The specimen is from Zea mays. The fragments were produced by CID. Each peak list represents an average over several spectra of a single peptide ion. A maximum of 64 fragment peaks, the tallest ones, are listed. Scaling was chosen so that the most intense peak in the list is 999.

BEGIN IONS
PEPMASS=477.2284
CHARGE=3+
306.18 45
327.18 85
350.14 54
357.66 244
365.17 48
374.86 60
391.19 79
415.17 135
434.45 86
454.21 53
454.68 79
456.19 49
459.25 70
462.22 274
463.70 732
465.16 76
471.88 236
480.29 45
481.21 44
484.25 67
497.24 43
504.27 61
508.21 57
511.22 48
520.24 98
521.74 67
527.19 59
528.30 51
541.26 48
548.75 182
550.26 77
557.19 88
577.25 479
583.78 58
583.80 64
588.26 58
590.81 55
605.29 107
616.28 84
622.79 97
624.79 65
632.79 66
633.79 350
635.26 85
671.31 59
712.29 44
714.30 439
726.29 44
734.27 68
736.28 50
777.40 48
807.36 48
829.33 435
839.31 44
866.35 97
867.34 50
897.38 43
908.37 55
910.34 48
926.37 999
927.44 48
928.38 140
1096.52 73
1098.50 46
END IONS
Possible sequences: {"YGLGIPDHDTEGR": "99%"}
Modified residues: none; Chemical formula: C61H92N18O22; Monoisotopic mass: 1428.6634 Da; Matched intensity: 62%; Backbone bonds with an ion: 9 of 12; Residues whose order the peaks leave open: T10-R13
Labelled peaks:
ion	m/z
y4	462.22
y5	577.25
y6	714.30
y6(2+)	357.66
y7	829.33
y7(2+)	415.17
y8	926.37
y8(2+)	463.70
y9(2+)	520.24
y10(2+)	548.75
y11(2+)	605.29
y12(2+)	633.79
b4	391.19
y8-H2O	908.37
y8-H2O(2+)	454.68
y12-H2O(2+)	624.79
a3	306.18
int PDH	350.14
int PDHD	465.16